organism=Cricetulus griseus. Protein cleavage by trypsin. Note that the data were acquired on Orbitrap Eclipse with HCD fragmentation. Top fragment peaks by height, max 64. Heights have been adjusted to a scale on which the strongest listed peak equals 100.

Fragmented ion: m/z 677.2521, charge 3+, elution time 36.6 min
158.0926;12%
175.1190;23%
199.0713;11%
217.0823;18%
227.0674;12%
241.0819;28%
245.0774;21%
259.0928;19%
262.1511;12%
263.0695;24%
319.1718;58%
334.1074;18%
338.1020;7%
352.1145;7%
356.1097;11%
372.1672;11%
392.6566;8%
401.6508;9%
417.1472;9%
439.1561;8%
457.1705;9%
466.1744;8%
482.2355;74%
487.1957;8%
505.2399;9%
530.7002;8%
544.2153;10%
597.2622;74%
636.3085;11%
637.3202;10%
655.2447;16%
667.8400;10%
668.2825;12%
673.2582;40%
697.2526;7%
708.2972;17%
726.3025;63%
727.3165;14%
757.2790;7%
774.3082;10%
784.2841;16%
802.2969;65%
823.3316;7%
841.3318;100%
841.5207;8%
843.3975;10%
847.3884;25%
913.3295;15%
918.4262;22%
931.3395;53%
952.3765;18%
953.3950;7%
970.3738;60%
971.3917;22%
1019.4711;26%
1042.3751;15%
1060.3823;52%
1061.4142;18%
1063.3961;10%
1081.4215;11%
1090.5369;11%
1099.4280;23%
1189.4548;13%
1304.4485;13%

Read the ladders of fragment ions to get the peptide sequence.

The precursor ion at m/z 677.2521 carries charge 3+, so its neutral mass is 2028.734 Da.

The y series goes from the C-terminus, and its starting value is water plus a proton (19.018):
y1 175.1190: +156.1012 = R
y2 262.1511: +87.0321 = S
y3 319.1718: +57.0207 = G
y4 482.2355: +163.0637 = Y
y5 597.2622: +115.0267 = D
y6 726.3025: +129.0403 = E
y7 841.3318: +115.0293 = D
y8 970.3738: +129.0420 = E
y9 1099.4280: +129.0542 = E
Delta mass, final y ion to intact peptide (MH+): 930.31 = a gap, not read here

b series, read from the N-terminus, starting from a proton (1.007):
b(n) 372.1672: +371.1599 = a gap, not read here
b(n) 487.1957: +115.0285 = D
b(n) 544.2153: +57.0196 = G
b(n) 673.2582: +129.0429 = E
b(n) 802.2969: +129.0387 = E
b(n) 931.3395: +129.0426 = E
b(n) 1060.3823: +129.0428 = E
b(n) 1304.4485: +244.0662 = tentatively D + E, order unknown

These steps get as far as <371.1599>DGEEEEEDEDYGSR, leaving the gaps open.

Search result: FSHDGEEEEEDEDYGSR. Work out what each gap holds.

371.1599 Da is FSH, whose residues add up to 371.159.
Whole peptide: calculated 2028.746 Da, measured 2028.734.

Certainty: 99%
Marked peaks:
- 158.0926: y1-NH3
- 175.1190: y1
- 217.0823: ED-CO internal
- 227.0674: ED-H2O internal
- 241.0819: EE-H2O internal
- 245.0774: ED internal
- 259.0928: EE internal
- 262.1511: y2
- 319.1718: y3
- 372.1672: b3
- 401.6508: b7++
- 439.1561: HDGE internal
- 457.1705: b8-H2O++
- 466.1744: b8++
- 482.2355: y4
- 487.1957: b4
- 530.7002: b9++
- 544.2153: b5
- 597.2622: y5
- 655.2447: b6-H2O
- 673.2582: b6
- 708.2972: y6-H2O
- 726.3025: y6
- 774.3082: a7
- 784.2841: b7-H2O
- 802.2969: b7
- 823.3316: y7-H2O
- 841.3318: y7
- 913.3295: b8-H2O
- 931.3395: b8
- 970.3738: y8
- 1042.3751: b9-H2O
- 1060.3823: b9
- 1099.4280: y9
- 1304.4485: b11